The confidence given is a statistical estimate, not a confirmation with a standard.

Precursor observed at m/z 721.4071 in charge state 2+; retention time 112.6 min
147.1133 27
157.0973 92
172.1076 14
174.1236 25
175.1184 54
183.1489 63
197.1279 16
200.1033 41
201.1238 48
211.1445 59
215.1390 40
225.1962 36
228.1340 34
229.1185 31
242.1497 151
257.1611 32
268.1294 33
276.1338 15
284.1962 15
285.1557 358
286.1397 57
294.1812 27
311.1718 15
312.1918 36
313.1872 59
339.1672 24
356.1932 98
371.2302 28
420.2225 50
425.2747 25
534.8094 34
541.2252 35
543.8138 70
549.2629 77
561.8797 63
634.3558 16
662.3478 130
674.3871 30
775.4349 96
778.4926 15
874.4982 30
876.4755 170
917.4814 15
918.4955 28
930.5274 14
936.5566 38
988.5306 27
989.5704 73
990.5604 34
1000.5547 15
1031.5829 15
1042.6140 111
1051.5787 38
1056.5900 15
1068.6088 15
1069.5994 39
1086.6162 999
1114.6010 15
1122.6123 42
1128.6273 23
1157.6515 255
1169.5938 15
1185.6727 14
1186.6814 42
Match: [Carbamyl]-LQAPLTLLESSAR
Posterior probability: 90%
PTMs: carbamylation on the N-terminus
Precursor mass error: +4.2 ppm
Protein match: Leucine-rich repeat protein 1 (LRR1, Q96L50)
Precursor neutral mass: 1440.800 Da
Order taken from the database: S10-A12
Assignments: 157.0973 [b1], 172.1076 [int. QA-CO], 175.1184 [y1], 183.1489 [int. PL-CO], 197.1279 [int. LT-H2O], 200.1033 [int. QA], 211.1445 [int. PL], 215.1390 [int. LT], 257.1611 [a2], 268.1294 [b2-NH3], 285.1557 [b2], 294.1812 [int. PLT-H2O], 312.1918 [int. PLT], 339.1672 [b3-NH3], 356.1932 [b3], 420.2225 [y4], 425.2747 [int. PLTL], 534.8094 [y10-H2O++], 543.8138 [y10++], 549.2629 [y5], 634.3558 [y12-H2O++], 662.3478 [y6], 775.4349 [y7], 876.4755 [y8], 989.5704 [y9], 1068.6088 [y10-H2O], 1069.5994 [y10-NH3], 1086.6162 [y10], 1157.6515 [y11]

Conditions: The sample under study is from Homo sapiens. Recorded for this sample: strain: NB4; material: cells; medium: RPMI-1640; method: label-free nanoLC-MS/MS, Q Exactive, Top10 HCD. Digestion protease: trypsin. Peptides were fragmented with HCD.